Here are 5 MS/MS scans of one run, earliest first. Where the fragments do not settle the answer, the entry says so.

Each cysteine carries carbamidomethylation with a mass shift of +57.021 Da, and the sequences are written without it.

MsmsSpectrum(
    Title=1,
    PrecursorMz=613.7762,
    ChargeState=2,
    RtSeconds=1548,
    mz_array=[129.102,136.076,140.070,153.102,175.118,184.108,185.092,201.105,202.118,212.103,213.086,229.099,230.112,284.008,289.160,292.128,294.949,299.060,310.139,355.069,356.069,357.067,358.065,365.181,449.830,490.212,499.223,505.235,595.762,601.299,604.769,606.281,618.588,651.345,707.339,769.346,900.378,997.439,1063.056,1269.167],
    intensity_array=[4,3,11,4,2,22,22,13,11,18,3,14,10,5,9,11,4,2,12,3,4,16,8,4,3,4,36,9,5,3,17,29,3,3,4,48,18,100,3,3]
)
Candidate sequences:
1. QTPMYTSENR, near certain
PTMs: none
Source protein: Factor associated with metabolism and energy (CCDC198, Q9NVL8)
Location: 139-148
Peak identities: 997.44: y8; 769.35: y6; 499.22: y8^2; 606.28: y5; 212.10: b2-H2O; 900.38: y7; 604.77: prec-H2O^2; 229.10: PM internal; 201.11: PM-CO internal; 310.14: b3-NH3; 202.12: a2; 230.11: b2; 289.16: y2; 505.24: y4; 490.21: y8-H2O^2; 213.09: b2-NH3; 136.08: imm Y; 175.12: y1

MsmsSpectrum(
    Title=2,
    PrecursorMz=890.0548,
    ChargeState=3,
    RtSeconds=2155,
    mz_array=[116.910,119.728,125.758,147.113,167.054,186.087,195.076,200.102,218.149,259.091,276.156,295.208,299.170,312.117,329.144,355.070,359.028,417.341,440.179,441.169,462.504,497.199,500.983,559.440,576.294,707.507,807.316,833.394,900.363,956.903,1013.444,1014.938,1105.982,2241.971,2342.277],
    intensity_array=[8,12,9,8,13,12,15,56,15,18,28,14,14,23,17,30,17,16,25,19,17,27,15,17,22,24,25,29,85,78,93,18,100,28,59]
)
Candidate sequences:
1. Q[+0.9840]EAQGQLLWDSSSSDSDEQGKDEK, likely
2. QEAQGQLLWDSSSSDSDEQGKDEK with an M+1 precursor, long shot
3. QEAQ[+0.9840]GQLLWDSSSSDSDEQGKDEK, long shot
Source protein: Factor associated with metabolism and energy (CCDC198, Q9NVL8)
Location: 250-273
Peak identities, assuming the first: 1105.98: y20^2; 1013.44: y18^2; 900.36: y16^2; 956.90: y17^2; 200.10: AQ internal; 833.39: y7; 276.16: y2; 497.20: b5-H2O; 807.32: y15^2; 440.18: b4-H2O; 312.12: b3-H2O; 576.29: y5; 259.09: b2; 329.14: EAQ internal; 299.17: GQL internal; 186.09: QG internal; 147.11: y1

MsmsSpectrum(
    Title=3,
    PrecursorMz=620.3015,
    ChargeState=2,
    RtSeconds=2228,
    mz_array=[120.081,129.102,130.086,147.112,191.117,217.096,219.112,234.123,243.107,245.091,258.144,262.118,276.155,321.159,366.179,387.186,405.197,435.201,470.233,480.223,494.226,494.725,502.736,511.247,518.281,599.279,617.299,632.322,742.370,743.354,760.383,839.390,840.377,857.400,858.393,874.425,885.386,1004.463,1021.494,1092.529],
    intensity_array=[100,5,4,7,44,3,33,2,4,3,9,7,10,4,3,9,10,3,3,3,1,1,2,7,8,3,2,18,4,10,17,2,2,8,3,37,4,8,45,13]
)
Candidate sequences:
1. FAFNQNLEEK, near certain
PTMs: none
Source protein: Factor associated with metabolism and energy (CCDC198, Q9NVL8)
Location: 33-42
Peak identities: 120.08: imm F; 1021.49: y8; 191.12: a2; 874.43: y7; 219.11: b2; 632.32: y5; 760.38: y6; 1092.53: y9; 405.20: y3; 276.16: y2; 743.35: y6-NH3; 387.19: y3-H2O; 258.14: y2-H2O; 857.40: y7-NH3; 518.28: y4; 1004.46: y8-NH3; 147.11: y1; 511.25: y8^2; 262.12: FN internal; 129.10: y1-H2O; 243.11: NQ internal; 742.37: y6-H2O; 130.09: y1-NH3; 480.22: b4; 366.18: b3; 470.23: NQNL internal; 502.74: y8-NH3^2; 234.12: FN-CO internal

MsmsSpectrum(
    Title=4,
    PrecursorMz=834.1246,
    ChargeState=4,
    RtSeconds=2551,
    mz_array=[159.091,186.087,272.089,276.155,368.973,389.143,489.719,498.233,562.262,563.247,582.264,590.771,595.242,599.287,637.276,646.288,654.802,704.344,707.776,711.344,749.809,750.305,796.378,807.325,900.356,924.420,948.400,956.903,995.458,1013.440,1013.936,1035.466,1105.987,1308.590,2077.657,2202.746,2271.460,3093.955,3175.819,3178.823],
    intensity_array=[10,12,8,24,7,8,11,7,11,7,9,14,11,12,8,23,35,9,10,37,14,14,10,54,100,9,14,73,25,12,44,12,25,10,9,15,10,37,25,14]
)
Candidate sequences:
1. TWLHEQEAQGQLLWDSSSSDSDEQGKDEK, very likely
PTMs: none
Source protein: Factor associated with metabolism and energy (CCDC198, Q9NVL8)
Location: 245-273
Peak identities: 900.36: y16^2; 956.90: y17^2; 807.33: y15^2; 711.34: b12^2; 654.80: b11^2; 1105.99: y20^2; 995.46: b8; 276.16: y2; 646.29: b11-NH3^2; 948.40: y17-NH3^2; 750.31: y14^2 13C; 590.77: b10^2; 749.81: y14^2; 1035.47: y9; 1013.44: y18^2; 186.09: QG internal; 562.26: b9^2; 489.72: b8-NH3^2; 159.09: imm W; 1308.59: b11; 924.42: b7; 582.26: b10-NH3^2; 389.14: WDS internal; 498.23: b8^2

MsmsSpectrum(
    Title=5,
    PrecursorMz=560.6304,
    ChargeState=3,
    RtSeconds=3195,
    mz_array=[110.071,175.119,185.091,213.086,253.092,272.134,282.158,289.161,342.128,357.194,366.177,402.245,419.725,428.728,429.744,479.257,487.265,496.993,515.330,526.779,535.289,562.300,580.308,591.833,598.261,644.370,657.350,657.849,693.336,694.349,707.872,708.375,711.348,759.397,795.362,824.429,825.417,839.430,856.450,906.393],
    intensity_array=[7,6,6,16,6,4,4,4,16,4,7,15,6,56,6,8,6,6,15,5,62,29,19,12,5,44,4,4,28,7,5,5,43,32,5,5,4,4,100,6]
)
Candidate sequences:
1. HDLLTMLPDEILNR, near certain
PTMs: none
Source protein: Factor associated with metabolism and energy (CCDC198, Q9NVL8)
Location: 203-216
Peak identities: 856.45: y7; 428.73: y7^2; 644.37: y5; 711.35: b6; 759.40: y6; 562.30: b5-H2O; 693.34: b6-H2O; 580.31: b5; 213.09: PD internal; 342.13: PDE internal; 515.33: y4; 402.25: y3; 479.26: b4; 366.18: b3; 110.07: imm H; 419.73: y7-H2O^2; 175.12: y1; 185.09: PD-CO internal; 253.09: b2; 824.43: b7; 272.13: y2-NH3; 289.16: y2; 839.43: y7-NH3

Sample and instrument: Taxonomy: Homo sapiens. Fragmentation method: HCD.